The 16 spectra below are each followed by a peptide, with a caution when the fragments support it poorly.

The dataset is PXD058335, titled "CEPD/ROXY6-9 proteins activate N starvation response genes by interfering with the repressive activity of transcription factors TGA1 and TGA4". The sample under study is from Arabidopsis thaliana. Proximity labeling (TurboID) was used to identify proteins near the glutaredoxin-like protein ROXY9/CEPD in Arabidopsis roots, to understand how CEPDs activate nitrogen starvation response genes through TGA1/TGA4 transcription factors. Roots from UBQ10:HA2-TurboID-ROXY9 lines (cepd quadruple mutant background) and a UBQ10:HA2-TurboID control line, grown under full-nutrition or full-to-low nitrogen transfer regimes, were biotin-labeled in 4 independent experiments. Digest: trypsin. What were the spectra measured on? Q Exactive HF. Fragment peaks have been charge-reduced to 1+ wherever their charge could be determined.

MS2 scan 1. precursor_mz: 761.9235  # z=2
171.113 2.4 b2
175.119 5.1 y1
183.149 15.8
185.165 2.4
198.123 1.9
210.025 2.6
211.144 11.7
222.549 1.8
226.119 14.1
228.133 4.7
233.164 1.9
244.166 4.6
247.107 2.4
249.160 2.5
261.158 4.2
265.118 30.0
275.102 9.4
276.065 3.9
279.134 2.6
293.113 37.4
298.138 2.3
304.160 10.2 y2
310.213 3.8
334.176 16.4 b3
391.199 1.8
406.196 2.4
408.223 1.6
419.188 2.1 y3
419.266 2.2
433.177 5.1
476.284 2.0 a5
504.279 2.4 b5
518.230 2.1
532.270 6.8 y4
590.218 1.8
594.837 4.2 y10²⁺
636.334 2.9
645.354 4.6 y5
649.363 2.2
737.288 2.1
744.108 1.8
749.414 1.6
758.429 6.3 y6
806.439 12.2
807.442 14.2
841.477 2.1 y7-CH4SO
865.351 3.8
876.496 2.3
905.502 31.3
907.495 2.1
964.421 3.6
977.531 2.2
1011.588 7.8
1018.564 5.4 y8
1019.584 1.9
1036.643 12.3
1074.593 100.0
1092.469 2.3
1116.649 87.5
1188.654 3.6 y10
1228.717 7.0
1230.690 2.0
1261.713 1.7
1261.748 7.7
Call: IGYLGLM[Oxidation]LLLDER picked at isotope +1
ID confidence: 90%
Also possible: none in contention
Intensity explained: 13% | Precursor neutral mass: 1521.832 Da (M+1 peak) | Residues the ladder does not order: I1-G2, L4-G5, L6-M7

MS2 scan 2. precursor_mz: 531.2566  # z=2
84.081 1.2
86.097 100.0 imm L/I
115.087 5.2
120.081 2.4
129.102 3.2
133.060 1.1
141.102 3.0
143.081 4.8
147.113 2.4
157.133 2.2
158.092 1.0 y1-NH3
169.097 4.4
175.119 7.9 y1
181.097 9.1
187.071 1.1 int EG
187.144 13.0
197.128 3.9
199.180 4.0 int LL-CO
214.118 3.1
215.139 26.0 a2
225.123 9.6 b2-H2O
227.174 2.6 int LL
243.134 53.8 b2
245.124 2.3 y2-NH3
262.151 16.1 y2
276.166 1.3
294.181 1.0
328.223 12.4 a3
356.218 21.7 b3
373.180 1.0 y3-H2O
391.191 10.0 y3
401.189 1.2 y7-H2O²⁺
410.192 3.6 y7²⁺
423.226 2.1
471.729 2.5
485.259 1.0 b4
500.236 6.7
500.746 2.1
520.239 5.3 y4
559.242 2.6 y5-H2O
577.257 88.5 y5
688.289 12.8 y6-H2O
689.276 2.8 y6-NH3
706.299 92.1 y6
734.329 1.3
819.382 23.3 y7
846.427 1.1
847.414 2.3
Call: [Formyl]-TLLEGEESR
ID confidence: 85%
Also possible: T[Formyl]LLEGEESR [5%]
Localization is not certain.
Intensity explained: 86% | Precursor neutral mass: 1060.499 Da | Residues the ladder does not order: T1-L2

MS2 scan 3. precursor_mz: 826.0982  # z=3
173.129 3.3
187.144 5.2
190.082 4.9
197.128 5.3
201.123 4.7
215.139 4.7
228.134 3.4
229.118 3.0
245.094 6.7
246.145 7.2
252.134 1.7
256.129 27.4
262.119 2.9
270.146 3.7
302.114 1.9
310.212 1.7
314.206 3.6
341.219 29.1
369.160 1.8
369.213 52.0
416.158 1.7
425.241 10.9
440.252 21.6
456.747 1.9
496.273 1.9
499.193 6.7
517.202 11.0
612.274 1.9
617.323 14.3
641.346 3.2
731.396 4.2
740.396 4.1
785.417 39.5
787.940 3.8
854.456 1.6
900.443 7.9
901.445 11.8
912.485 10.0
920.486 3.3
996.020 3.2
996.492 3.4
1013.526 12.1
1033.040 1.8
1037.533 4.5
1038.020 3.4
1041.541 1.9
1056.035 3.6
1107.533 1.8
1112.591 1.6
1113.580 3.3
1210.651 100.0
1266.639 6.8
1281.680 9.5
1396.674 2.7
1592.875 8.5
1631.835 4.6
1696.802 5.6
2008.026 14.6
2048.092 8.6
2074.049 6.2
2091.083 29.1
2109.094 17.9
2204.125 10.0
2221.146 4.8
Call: no confident match
Precursor neutral mass: 2475.273 Da

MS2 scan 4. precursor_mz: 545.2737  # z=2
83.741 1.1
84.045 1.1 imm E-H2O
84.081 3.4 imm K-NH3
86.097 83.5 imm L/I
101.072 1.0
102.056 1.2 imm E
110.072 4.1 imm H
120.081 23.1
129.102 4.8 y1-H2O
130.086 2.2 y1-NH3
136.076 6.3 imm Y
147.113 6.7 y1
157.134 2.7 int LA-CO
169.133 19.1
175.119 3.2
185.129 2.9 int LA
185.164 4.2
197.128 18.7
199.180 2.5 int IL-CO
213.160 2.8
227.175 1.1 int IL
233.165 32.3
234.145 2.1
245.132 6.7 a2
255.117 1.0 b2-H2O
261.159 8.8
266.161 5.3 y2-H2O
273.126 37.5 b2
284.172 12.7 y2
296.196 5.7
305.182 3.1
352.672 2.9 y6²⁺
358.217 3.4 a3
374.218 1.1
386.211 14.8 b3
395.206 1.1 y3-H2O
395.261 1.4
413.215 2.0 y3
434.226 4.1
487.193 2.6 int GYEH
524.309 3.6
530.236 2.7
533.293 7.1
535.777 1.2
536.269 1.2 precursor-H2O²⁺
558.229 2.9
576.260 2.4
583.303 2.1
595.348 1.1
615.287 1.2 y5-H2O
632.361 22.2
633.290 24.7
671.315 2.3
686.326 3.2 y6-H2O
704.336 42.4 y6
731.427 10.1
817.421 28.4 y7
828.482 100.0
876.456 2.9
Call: [Formyl]-MILAGYEHK
ID confidence: 85%
Also possible: none in contention
Intensity explained: 48% | Precursor neutral mass: 1088.533 Da | Residues the ladder does not order: M1-I2, A4-Y6

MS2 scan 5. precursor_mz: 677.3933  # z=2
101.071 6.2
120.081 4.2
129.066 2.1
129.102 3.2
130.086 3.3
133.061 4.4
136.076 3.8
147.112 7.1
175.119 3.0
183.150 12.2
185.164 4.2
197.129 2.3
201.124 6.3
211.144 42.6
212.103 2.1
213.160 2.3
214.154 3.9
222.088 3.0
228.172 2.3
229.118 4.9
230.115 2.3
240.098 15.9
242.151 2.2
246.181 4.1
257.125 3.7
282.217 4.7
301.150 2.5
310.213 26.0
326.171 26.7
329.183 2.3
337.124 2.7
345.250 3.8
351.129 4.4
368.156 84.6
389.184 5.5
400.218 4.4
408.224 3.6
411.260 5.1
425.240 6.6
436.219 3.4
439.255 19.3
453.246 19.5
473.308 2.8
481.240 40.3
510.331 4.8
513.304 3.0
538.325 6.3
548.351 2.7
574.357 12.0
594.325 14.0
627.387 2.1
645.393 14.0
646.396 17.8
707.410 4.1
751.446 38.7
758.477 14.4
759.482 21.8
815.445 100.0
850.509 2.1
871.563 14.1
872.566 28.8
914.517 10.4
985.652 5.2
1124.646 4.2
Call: not identified
Precursor neutral mass: 1352.772 Da

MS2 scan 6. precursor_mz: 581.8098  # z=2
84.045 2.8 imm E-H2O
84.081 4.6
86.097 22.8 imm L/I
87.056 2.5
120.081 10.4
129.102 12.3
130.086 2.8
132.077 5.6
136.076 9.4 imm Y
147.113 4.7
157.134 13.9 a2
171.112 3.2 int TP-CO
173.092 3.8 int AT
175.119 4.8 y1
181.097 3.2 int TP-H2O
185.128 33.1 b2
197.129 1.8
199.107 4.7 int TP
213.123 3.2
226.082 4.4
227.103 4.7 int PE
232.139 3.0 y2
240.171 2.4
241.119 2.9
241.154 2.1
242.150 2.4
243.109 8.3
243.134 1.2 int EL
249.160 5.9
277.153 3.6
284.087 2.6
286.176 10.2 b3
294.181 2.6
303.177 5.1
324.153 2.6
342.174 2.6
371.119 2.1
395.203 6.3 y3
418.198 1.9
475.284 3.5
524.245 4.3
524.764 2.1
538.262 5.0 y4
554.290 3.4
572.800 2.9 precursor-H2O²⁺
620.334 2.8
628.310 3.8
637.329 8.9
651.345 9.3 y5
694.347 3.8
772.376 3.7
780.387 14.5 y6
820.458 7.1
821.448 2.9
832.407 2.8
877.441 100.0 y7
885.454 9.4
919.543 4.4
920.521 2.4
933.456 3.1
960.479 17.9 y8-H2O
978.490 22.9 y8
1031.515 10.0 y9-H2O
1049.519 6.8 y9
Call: LATPELE[Methyl]YGR
ID confidence: 50%
Also possible: LATPE[Methyl]LEYGR [40%]
Localization is not certain.
Precursor neutral mass: 1161.605 Da

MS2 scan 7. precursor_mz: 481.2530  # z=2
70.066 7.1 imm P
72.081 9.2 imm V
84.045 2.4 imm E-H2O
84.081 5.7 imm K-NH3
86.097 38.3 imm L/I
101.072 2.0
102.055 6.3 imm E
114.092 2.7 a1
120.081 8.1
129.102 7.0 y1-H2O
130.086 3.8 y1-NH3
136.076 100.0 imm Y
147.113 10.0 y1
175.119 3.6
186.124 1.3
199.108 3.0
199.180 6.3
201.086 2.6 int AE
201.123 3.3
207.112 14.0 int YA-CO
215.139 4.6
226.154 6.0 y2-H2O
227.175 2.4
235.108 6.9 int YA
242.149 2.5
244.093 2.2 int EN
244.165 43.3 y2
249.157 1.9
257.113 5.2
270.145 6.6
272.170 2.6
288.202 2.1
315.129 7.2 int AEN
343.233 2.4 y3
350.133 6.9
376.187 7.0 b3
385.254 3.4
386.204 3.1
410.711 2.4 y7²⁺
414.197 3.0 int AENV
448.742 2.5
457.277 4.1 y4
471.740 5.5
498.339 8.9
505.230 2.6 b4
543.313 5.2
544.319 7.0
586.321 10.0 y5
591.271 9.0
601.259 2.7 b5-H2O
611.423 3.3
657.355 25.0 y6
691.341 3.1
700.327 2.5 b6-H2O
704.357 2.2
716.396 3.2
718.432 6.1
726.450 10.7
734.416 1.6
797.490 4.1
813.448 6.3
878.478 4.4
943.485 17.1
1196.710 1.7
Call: [Formyl]-IYAENVPK
ID confidence: 90%
Also possible: none in contention
Intensity explained: 66% | Precursor neutral mass: 960.491 Da | Residues the ladder does not order: none

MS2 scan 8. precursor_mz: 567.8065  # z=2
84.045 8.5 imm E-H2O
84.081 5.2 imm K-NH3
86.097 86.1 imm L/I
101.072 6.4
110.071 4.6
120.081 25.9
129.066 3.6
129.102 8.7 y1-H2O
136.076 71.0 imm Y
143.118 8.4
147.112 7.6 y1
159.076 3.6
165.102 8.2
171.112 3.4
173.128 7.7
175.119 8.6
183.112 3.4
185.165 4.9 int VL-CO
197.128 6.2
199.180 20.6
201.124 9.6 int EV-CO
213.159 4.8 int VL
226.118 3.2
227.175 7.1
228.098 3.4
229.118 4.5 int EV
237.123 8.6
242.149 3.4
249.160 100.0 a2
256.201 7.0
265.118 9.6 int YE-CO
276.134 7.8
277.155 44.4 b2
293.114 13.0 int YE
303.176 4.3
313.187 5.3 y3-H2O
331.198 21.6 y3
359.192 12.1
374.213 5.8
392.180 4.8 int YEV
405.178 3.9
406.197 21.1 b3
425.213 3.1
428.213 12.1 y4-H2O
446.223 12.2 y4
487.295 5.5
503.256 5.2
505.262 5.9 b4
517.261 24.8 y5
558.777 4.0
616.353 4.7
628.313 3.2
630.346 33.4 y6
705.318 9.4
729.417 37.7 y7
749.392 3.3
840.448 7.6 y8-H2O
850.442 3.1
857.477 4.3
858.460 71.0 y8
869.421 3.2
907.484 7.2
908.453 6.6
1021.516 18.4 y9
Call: LYEVLAS[Formyl]PSK
ID confidence: 80%
Also possible: LYEVLASPS[Formyl]K [10%]
Localization is not certain.
Precursor neutral mass: 1133.598 Da

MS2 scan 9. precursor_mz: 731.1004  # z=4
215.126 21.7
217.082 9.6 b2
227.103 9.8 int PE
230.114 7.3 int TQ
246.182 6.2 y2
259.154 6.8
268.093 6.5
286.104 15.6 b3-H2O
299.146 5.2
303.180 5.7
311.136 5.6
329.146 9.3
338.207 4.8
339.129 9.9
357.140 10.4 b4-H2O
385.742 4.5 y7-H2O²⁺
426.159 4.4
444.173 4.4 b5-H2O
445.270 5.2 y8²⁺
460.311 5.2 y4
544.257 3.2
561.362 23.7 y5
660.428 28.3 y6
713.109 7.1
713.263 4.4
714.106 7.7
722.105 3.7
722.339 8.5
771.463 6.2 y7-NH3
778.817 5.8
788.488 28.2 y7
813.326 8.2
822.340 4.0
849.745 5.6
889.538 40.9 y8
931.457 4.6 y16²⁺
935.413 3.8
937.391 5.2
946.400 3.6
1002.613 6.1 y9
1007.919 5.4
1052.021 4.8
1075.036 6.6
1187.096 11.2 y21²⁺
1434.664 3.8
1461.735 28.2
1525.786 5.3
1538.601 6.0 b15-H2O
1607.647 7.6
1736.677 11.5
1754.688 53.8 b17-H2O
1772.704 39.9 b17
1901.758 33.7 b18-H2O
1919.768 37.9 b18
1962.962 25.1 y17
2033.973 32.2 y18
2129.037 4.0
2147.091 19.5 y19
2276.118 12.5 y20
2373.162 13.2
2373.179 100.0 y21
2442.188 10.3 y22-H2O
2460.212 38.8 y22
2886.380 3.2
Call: ESSASSPELATEESISEFLTQVTTLVK with a calcium ion in place of two protons (+37.947 Da) (unlocalised)
ID confidence: 90%
Also possible: none in contention
Precursor neutral mass: 2920.372 Da

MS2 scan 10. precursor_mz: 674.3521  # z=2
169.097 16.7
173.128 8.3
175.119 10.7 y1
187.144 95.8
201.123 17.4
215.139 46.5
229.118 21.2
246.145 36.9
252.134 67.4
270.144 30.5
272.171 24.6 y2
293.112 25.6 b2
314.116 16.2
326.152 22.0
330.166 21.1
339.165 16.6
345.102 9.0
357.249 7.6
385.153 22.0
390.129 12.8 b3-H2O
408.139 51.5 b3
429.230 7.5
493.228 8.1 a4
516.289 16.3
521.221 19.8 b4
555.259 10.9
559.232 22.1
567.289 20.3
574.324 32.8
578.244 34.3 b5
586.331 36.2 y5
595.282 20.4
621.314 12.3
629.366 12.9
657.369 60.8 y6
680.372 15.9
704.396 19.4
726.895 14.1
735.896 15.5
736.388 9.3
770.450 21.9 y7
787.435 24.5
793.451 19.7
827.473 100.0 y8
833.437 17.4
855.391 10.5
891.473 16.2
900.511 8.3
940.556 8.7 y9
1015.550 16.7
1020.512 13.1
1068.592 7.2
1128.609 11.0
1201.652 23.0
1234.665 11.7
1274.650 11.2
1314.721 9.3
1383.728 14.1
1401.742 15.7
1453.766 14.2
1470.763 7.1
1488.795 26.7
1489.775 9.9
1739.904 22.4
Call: [Formyl]-TYDLGLASNLPR
ID confidence: 75%
Also possible: T[Formyl]YDLGLASNLPR [10%]
Localization is not certain.
Precursor neutral mass: 1346.690 Da

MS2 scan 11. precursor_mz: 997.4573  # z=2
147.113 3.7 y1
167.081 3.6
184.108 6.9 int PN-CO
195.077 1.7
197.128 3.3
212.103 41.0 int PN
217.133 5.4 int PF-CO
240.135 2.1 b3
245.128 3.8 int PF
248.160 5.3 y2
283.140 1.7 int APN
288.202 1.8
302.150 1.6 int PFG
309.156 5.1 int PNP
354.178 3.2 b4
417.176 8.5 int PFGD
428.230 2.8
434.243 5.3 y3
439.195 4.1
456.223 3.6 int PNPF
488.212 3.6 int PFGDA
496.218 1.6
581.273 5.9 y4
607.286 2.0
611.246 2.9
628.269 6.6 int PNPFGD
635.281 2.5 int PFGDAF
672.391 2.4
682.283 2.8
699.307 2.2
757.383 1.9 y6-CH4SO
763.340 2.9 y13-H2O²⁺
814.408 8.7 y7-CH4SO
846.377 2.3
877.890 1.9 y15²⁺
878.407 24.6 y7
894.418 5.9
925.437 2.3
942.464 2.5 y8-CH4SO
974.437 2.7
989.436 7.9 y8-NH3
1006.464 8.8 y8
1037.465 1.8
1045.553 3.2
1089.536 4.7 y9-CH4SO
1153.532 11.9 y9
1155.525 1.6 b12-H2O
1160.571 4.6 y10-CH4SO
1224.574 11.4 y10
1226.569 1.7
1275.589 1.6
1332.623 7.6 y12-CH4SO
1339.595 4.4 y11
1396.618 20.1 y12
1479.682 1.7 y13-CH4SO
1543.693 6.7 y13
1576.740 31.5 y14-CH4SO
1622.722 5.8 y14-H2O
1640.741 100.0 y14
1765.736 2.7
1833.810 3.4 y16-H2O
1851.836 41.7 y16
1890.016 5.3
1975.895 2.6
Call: AAPNPFGDAFQGPE[Methyl]M[Oxidation]WTK
ID confidence: 85%
Also possible: none in contention
Intensity explained: 87% | Precursor neutral mass: 1992.900 Da | Residues the ladder does not order: G12-E14

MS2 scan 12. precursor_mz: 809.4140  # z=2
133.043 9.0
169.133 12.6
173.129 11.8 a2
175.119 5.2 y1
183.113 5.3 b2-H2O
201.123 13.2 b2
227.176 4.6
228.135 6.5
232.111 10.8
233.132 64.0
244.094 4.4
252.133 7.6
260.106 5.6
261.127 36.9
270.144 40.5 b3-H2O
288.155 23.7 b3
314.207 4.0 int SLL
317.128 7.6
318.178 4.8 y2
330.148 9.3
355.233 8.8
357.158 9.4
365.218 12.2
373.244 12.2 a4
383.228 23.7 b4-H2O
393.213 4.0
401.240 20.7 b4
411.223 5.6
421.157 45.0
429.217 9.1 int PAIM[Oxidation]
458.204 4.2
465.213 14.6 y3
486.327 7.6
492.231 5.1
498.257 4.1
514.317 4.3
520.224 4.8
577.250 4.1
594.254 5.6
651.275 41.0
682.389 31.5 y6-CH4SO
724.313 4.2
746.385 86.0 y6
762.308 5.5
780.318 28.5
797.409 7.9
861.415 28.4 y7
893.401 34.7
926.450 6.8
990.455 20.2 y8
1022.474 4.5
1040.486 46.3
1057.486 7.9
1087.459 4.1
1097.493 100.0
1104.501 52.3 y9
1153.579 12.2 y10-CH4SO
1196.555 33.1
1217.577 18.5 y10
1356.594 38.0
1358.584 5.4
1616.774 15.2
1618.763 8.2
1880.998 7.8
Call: LSSLLNEDPAIM[Oxidation]E[Methyl]R
ID confidence: 90%
Also possible: none in contention
Intensity explained: 38% | Precursor neutral mass: 1616.813 Da | Residues the ladder does not order: L1-S2, P9-I11

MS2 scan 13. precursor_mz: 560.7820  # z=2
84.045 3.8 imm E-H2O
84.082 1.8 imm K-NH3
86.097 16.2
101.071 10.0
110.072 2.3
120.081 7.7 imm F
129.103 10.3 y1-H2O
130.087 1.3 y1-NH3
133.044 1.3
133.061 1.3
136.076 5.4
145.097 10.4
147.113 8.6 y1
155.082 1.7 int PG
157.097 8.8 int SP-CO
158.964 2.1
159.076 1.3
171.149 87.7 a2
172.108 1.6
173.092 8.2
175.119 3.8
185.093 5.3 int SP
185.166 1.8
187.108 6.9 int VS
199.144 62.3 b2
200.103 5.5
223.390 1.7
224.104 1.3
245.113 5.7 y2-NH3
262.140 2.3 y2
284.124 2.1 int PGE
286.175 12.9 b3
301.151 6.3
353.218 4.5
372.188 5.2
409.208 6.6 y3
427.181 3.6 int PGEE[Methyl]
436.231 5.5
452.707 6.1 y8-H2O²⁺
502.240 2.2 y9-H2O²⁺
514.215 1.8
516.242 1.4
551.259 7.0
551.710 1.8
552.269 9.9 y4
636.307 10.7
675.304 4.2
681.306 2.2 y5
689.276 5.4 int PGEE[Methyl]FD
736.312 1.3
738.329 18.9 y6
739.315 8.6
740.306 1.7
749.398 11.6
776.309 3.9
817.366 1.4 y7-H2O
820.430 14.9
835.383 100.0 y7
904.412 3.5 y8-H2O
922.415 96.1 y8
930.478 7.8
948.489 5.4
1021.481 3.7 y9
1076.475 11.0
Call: VVSPGEE[Methyl]FDK
ID confidence: 85%
Also possible: none in contention
Intensity explained: 72% | Precursor neutral mass: 1119.549 Da | Residues the ladder does not order: none

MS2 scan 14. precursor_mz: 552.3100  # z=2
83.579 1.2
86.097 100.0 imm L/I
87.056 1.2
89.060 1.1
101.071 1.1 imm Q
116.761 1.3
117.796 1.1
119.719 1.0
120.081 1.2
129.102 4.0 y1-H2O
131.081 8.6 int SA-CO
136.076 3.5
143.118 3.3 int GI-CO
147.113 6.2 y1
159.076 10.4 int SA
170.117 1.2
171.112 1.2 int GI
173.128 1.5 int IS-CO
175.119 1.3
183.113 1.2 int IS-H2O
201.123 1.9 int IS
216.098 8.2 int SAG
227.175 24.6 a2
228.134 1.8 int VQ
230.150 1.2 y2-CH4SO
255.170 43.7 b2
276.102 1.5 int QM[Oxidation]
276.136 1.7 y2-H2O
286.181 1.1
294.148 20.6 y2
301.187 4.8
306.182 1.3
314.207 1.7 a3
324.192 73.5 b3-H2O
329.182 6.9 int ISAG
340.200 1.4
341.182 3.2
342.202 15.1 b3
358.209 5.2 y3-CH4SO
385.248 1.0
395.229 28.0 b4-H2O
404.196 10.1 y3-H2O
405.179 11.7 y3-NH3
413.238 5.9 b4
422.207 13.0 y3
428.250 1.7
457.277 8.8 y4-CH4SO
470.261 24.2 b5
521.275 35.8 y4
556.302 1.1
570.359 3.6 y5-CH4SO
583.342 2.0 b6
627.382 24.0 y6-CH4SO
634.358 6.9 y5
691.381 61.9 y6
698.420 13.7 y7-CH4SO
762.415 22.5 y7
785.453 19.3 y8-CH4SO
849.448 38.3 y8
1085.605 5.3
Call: [Formyl]-LISAGIVQM[Oxidation]K
ID confidence: 90%
Also possible: none in contention
Intensity explained: 95% | Precursor neutral mass: 1102.605 Da | Residues the ladder does not order: L1-I2

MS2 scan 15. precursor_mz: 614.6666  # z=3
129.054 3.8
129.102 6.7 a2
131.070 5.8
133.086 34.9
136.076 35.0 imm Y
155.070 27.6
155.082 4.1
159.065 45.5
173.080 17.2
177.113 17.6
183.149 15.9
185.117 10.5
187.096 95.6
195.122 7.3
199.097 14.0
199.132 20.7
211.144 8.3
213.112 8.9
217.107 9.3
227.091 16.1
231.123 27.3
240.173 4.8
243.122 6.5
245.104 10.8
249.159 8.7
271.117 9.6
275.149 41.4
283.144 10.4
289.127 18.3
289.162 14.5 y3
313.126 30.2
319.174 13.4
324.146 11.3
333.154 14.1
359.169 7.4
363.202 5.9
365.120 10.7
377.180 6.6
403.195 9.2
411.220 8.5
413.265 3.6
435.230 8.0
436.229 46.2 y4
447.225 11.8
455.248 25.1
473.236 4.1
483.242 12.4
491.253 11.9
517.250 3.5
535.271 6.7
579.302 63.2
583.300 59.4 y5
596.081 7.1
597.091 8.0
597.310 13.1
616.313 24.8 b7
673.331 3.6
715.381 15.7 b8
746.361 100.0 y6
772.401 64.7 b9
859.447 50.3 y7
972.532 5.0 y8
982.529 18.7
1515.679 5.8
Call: VGVAM[Oxidation]AAVGPIIYFFGGR picked at isotope +1
ID confidence: 99%
Also possible: none in contention
Intensity explained: 34% | Precursor neutral mass: 1840.978 Da (M+1 peak) | Residues the ladder does not order: V1-A7, G16-R18

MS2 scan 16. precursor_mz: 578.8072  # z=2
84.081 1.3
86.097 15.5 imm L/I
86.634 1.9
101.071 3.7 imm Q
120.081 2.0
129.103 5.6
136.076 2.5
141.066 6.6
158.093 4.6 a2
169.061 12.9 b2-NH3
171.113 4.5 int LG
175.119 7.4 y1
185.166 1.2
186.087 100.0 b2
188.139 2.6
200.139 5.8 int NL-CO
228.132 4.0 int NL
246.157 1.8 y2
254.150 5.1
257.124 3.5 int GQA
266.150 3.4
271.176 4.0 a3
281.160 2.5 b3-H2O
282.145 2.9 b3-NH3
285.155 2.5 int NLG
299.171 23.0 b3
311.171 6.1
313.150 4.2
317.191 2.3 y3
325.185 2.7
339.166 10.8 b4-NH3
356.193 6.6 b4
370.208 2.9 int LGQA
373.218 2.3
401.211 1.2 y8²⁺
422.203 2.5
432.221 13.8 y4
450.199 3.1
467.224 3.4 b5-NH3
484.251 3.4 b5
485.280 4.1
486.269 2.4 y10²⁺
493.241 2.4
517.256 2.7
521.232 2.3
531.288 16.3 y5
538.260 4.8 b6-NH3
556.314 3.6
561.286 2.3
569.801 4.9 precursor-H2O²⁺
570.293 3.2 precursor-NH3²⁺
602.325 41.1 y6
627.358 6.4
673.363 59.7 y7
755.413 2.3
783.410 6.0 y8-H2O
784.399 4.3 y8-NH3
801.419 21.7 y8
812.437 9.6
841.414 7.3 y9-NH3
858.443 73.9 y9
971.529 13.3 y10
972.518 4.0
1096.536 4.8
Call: ANLGQAAVS[Formyl]AAR
ID confidence: 90%
Also possible: none in contention
Intensity explained: 84% | Precursor neutral mass: 1155.600 Da | Residues the ladder does not order: A1-N2